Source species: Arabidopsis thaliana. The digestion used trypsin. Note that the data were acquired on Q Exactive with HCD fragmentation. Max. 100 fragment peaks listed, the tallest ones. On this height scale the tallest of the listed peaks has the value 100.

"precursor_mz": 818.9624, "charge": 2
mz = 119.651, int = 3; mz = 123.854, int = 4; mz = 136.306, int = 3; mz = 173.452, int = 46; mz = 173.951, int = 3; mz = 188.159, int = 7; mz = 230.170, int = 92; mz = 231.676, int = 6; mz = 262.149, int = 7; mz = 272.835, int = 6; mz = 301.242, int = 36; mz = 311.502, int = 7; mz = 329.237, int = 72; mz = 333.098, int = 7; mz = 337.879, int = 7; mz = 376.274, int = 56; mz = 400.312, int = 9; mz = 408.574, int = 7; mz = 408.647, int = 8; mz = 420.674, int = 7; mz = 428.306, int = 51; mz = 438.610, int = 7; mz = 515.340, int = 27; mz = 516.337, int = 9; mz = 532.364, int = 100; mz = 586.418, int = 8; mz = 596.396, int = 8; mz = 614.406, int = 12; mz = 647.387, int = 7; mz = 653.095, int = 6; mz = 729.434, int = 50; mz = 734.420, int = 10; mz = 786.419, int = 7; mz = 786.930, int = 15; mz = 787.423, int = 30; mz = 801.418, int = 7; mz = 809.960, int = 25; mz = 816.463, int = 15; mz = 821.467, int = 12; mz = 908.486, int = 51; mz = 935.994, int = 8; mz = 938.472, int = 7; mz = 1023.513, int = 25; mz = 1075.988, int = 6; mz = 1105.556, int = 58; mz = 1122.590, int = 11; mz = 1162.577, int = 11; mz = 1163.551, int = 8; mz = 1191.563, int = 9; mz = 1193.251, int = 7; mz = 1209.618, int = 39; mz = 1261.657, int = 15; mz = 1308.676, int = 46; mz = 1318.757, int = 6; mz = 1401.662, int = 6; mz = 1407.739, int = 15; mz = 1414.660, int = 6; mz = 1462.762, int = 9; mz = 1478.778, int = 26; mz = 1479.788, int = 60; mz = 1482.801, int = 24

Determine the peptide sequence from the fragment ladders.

Precursor record: m/z 818.9624 | charge 2+ | neutral mass 1635.910 Da.

From the C-terminus, the y series, with water plus one proton (19.018) as its origin:
y1 376.274: +357.256 = K(+229.16)
y ion 532.364: +156.090 = perhaps R, or G + V (order unknown)
y ion 647.387: +115.023 = D
y ion 734.420: +87.033 = S
y ion 908.486: +174.066 = possibly S + S
y ion 1023.513: +115.027 = D
y ion 1122.590: +99.077 = V
y ion 1209.618: +87.028 = S
y ion 1308.676: +99.058 = V
End of the y ladder to MH+: 328.24 = V with the terminal +229.16

b series, read from the N-terminus, beginning at a proton (1.007):
b1 329.237: +328.230 = V with the terminal +229.16
b2 428.306: +99.069 = V
b3 515.340: +87.034 = S
b4 614.406: +99.066 = V
b5 729.434: +115.028 = D
b6 816.463: +87.029 = S
b ion 1105.556: +289.093 = perhaps C(+57.02) + E (order unknown)
b ion 1162.577: +57.021 = G
b ion 1261.657: +99.080 = V
Step from the final b ion to the whole peptide (MH+ - H2O): 357.25 = K(+229.16)

From b 816.463, y 734.420 and the neutral mass: 87.04 = S

We match the spectrum to (tmt)-VVSVDSSSDGVK(tmt), calculated mass 1635.909 Da.

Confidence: 0.99
Peak assignments: 230.17: whole tag, 301.24: a1, 329.24: b1, 376.27: y1, 400.31: a2, 428.31: b2, 515.34: b3, 532.36: y3, 596.40: b4-H2O, 614.41: b4, 647.39: y4, 729.43: b5, 734.42: y5, 809.96: prec-H2O++, 816.46: b6, 908.49: y7, 1023.51: y8, 1105.56: b9, 1122.59: y9, 1162.58: b10, 1209.62: y10, 1261.66: b11, 1308.68: y11